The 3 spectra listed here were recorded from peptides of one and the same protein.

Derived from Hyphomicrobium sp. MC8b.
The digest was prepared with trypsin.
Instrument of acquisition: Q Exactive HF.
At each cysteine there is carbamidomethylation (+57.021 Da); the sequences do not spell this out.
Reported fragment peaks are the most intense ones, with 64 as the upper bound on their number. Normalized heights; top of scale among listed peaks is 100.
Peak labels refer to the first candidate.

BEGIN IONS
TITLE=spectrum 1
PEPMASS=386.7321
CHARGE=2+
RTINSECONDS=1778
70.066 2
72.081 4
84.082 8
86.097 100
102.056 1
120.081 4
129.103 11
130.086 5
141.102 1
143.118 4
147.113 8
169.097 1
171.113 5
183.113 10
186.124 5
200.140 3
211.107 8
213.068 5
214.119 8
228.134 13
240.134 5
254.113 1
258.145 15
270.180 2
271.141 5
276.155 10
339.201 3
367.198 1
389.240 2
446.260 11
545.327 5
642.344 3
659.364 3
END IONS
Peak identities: 147.113 -> y1 +K | 276.155 -> y2 +E | 389.240 -> y3 +I | 446.260 -> y4 +G | 545.327 -> y5 +V | 659.364 -> y6 +N | 228.134 -> b2 +LN | 129.103 -> y1-H2O | 130.086 -> y1-NH3 | 258.145 -> y2-H2O | 642.344 -> y6-NH3 | 211.107 -> b2-NH3 | 367.198 -> b4-NH3 | 200.140 -> a2 | 143.118 -> internal GI-CO | 171.113 -> internal GI | 186.124 -> internal NV-CO | 214.119 -> internal NV | 270.180 -> internal VGI | 271.141 -> internal NVG | 72.081 -> immonium V | 84.082 -> immonium K-NH3 | 86.097 -> immonium L/I | 102.056 -> immonium E
Candidates:
1. LNVGIEK | 99%

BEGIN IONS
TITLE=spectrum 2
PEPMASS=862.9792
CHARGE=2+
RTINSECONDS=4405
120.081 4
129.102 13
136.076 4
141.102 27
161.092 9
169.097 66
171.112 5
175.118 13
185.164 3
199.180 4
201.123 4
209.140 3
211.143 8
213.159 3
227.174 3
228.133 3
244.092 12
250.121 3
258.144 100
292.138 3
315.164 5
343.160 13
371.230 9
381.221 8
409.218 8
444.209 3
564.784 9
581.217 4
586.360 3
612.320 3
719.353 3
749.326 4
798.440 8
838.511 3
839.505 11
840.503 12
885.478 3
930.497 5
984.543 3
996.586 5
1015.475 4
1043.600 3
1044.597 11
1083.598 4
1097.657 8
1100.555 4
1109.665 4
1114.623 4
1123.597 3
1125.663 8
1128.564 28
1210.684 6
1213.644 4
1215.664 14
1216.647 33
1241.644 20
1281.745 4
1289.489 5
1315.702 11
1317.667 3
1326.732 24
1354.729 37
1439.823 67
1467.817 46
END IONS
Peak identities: 161.092 -> y2 +AA | 258.144 -> y3 +P | 371.230 -> y4 +L | 996.586 -> y10 | 1109.665 -> y11 +I | 1281.745 -> y13 +AT | 171.112 -> b2 +IG | 228.133 -> b3 +G | 343.160 -> b4 +D | 444.209 -> b5 +T | 1128.564 -> b12 | 564.784 -> b12^2 | 1241.644 -> b13 +I | 1354.729 -> b14 +L | 1467.817 -> b15 +L | 612.320 -> b13-H2O^2 | 315.164 -> a4 | 1213.644 -> a13 | 1326.732 -> a14 | 1439.823 -> a15
Candidates:
1. IGGDTATIGRGEILLPAA | 95%

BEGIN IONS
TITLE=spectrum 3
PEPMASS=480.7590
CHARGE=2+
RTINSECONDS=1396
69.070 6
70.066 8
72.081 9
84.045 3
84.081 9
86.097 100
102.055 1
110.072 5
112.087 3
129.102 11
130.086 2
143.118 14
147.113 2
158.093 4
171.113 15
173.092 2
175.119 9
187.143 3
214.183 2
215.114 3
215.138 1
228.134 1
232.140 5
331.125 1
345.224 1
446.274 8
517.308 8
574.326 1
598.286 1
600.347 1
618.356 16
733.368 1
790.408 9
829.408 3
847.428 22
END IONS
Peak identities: 175.119 -> y1 +R | 232.140 -> y2 +G | 345.224 -> y3 +I | 446.274 -> y4 +T | 517.308 -> y5 +A | 618.356 -> y6 +T | 790.408 -> y8 +GD | 847.428 -> y9 +G | 171.113 -> b2 +IG | 228.134 -> b3 +G | 158.093 -> y1-NH3 | 215.114 -> y2-NH3 | 600.347 -> y6-H2O | 829.408 -> y9-H2O | 598.286 -> b7-H2O | 143.118 -> a2 | 173.092 -> internal TA | 187.143 -> internal TI-CO | 215.138 -> internal TI | 331.125 -> internal GGDT | 86.097 -> immonium L/I | 112.087 -> immonium R-NH3
Candidates:
1. IGGDTATIGR | 99%

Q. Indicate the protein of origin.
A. Formylmethanofuran dehydrogenase, subunit C (SAMN04488557_3756, A0A1I7NVK4, Hyphomicrobium facile).

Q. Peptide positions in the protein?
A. LNVGIEK (37-43), IGGDTATIGR (253-262), IGGDTATIGRGEILLPAA (253-270).

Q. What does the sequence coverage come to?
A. Residue count: 25 covered of 270 total (9%).